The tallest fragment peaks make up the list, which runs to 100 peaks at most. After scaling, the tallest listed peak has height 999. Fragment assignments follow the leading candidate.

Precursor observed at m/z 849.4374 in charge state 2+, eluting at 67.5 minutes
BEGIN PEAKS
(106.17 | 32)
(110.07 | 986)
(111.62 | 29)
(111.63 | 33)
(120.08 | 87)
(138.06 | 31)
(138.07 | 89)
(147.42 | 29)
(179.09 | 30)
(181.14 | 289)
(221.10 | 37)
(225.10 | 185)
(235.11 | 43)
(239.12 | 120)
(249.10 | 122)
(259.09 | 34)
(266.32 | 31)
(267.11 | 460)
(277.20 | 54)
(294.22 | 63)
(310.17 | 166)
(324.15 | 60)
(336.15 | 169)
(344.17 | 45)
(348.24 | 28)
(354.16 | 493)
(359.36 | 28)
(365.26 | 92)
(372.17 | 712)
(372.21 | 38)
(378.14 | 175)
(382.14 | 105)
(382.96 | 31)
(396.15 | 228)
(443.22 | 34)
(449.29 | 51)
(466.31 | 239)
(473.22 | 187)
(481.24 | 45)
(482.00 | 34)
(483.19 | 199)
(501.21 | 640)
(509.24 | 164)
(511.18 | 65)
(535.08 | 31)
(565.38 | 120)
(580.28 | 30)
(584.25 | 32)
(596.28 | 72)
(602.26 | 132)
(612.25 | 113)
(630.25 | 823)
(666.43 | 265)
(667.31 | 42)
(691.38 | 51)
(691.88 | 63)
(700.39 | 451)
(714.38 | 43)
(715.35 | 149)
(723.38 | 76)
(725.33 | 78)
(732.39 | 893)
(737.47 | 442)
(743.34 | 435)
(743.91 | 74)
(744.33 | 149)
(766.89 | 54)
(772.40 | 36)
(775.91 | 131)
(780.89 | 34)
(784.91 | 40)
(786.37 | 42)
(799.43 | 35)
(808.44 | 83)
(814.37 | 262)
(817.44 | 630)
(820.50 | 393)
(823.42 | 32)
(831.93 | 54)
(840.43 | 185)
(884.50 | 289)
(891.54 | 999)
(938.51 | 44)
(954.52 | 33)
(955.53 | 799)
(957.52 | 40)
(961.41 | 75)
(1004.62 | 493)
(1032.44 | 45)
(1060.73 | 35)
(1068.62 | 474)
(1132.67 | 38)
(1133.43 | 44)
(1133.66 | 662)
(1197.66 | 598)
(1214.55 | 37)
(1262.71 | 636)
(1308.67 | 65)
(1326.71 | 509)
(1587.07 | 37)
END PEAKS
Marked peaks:
| m/z | ion |
|---|---|
| 181.14 | y1 |
| 294.22 | y2 |
| 365.26 | y3 |
| 466.31 | y4 |
| 565.38 | y5 |
| 666.43 | y6 |
| 737.47 | y7 |
| 884.50 | y8 |
| 955.53 | y9 |
| 1068.62 | y10 |
| 1197.66 | y11 |
| 1326.71 | y12 |
| 732.39 | y13++ |
| 775.91 | y14++ |
| 235.11 | b2 |
| 372.17 | b3 |
| 501.21 | b4 |
| 630.25 | b5 |
| 743.34 | b6 |
| 814.37 | b7 |
| 961.41 | b8 |
| 667.31 | b12++ |
| 277.20 | y2-NH3 |
| 348.24 | y3-NH3 |
| 449.29 | y4-NH3 |
| 820.50 | y8-CH4SO |
| 891.54 | y9-CH4SO |
| 938.51 | y9-NH3 |
| 1004.62 | y10-CH4SO |
| 1133.66 | y11-CH4SO |
| 1262.71 | y12-CH4SO |
| 700.39 | y13-CH4SO++ |
| 723.38 | y13-H2O++ |
| 743.91 | y14-CH4SO++ |
| 766.89 | y14-H2O++ |
| 354.16 | b3-H2O |
| 612.25 | b5-H2O |
| 725.33 | b6-H2O |
| 1214.55 | b11-H2O |
| 344.17 | a3 |
| 473.22 | a4 |
| 602.26 | a5 |
| 715.35 | a6 |
| 817.44 | prec-CH4SO++ |
| 840.43 | prec-H2O++ |
| 225.10 | internal SH |
| 239.12 | internal HE-CO |
| 249.10 | internal HE-H2O |
| 259.09 | internal EE |
| 267.11 | internal HE |
| 378.14 | internal HEE-H2O |
| 396.15 | internal HEE |
| 443.22 | internal EEIA |
| 509.24 | internal HEEI |
| 110.07 | immonium H |
| 120.08 | immonium F |
Call: FSHEEIAM(+15.99)ATVTALR(+6.02) (99%)
Chemical formula: C67[13C]6H118N20O24S
Theoretical neutral mass: 1696.8550 Da
Mass error: +3.1 ppm
Explained intensity: 87%
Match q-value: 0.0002
Protein's organism: Homo sapiens
Residues the ladder does not order: none

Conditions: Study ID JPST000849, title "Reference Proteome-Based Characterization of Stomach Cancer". Derived from Homo sapiens. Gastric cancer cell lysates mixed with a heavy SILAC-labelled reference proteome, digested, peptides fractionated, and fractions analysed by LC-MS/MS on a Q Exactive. Sample details: strain: SNU-16; material: cells; health: stomach cancer; fraction: fraction 6. Proteins were proteolysed with trypsin. The mass spectrometer used was Q Exactive, with HCD as the fragmentation method.